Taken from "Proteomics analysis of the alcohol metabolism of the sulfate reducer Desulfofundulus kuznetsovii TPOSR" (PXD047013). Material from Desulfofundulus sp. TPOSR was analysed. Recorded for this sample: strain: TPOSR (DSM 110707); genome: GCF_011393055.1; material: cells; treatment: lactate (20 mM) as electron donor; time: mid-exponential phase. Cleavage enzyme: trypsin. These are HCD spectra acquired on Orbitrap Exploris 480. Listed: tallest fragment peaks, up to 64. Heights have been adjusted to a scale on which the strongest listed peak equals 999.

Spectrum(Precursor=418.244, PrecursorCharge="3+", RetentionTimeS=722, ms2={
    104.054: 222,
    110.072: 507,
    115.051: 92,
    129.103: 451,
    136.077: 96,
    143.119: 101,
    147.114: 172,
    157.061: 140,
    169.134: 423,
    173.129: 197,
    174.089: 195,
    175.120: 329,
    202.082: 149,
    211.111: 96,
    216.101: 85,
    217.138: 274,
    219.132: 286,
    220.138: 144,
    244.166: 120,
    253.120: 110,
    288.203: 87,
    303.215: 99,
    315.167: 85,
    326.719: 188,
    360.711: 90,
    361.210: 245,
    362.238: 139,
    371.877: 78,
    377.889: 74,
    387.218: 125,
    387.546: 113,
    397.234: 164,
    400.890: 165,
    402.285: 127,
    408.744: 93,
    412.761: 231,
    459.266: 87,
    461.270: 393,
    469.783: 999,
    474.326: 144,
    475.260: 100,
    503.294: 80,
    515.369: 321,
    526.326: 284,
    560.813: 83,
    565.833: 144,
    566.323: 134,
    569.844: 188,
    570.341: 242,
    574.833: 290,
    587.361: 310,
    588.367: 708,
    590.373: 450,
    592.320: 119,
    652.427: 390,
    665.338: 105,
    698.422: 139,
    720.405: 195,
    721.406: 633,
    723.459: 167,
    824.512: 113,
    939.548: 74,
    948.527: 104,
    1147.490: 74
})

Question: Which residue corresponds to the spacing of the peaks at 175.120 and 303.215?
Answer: Gap 128.095: lysine (K), residue mass 128.095.

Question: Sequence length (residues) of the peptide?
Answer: 11 residues long.

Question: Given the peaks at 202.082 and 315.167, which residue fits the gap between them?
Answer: The spacing of 113.085 matches leucine or isoleucine (L/I), whose residue mass is 113.084.

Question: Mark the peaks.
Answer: 175.12 -> y1+ +R, 303.22 -> y2+ +K, 402.29 -> y3+ +V, 515.37 -> y4+ +L, 652.43 -> y5+ +H, 326.72 -> y5++, 723.46 -> y6+ +A, 362.24 -> y6++, 824.51 -> y7+ +T, 412.76 -> y7++, 469.78 -> y8++ +N, 526.33 -> y9++ +I, 569.84 -> y10++ +S, 202.08 -> b2+ +NS, 315.17 -> b3+ +I, 461.27 -> y8-NH3++, 174.09 -> a2+, 110.07 -> imm. H, 570.34 -> y10++ isotope

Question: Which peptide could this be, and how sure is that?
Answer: NSINTAHLVKR
How sure: 0.99
Also possible: nothing close

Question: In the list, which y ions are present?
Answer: y1, y2, y3, y4, y5, y6, y7, y8, y9 and y10.